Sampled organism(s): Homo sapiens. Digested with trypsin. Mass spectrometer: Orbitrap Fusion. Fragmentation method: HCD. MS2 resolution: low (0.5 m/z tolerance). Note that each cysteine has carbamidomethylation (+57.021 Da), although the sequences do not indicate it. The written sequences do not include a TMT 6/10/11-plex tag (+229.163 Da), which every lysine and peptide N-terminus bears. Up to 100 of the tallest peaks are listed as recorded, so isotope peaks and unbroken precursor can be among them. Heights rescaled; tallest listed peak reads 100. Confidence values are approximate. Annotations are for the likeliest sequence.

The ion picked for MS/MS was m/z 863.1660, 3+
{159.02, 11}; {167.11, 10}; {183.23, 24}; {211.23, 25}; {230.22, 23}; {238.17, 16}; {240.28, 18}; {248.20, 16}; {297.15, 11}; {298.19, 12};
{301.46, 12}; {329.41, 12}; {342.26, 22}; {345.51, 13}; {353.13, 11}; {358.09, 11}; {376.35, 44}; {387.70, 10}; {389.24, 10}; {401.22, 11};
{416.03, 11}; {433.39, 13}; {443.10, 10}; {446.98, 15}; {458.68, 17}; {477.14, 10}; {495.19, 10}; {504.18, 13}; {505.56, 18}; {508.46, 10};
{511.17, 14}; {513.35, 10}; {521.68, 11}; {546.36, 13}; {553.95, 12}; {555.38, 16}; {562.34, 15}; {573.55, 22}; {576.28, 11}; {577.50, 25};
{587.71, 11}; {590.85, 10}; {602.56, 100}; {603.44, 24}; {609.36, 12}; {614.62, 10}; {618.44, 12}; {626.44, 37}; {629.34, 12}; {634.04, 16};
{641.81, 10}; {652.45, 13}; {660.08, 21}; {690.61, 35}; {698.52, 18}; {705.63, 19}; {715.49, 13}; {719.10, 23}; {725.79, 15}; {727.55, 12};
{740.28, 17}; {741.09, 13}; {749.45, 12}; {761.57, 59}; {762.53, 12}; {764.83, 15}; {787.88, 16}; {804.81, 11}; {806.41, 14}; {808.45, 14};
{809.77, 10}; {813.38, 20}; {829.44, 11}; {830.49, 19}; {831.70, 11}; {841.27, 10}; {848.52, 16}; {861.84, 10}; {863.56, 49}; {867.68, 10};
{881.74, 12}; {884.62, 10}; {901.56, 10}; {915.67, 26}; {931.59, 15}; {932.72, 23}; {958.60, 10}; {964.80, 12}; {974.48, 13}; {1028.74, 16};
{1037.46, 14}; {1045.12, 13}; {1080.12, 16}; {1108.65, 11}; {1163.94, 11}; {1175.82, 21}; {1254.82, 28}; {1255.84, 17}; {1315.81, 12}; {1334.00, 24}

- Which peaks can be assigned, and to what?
  y1 at 376.35, y2 at 505.56, y3 at 602.56, y4 at 715.49, y5 at 830.49, y6 at 931.59, y9 at 1254.82, b1 at 329.41, b3 at 577.50, b4 at 690.61, b5 at 761.57, b7 at 915.67, b8 at 1028.74, b9 at 1175.82, b11 at 1334.00, b14++ at 829.44, a1 at 301.46, y3 iso1 at 603.44, b5 iso1 at 762.53, y9 iso1 at 1255.84

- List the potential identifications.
    VM(+15.99)TIAPGLFGTPLLTS(+27.99)LPEK [85%]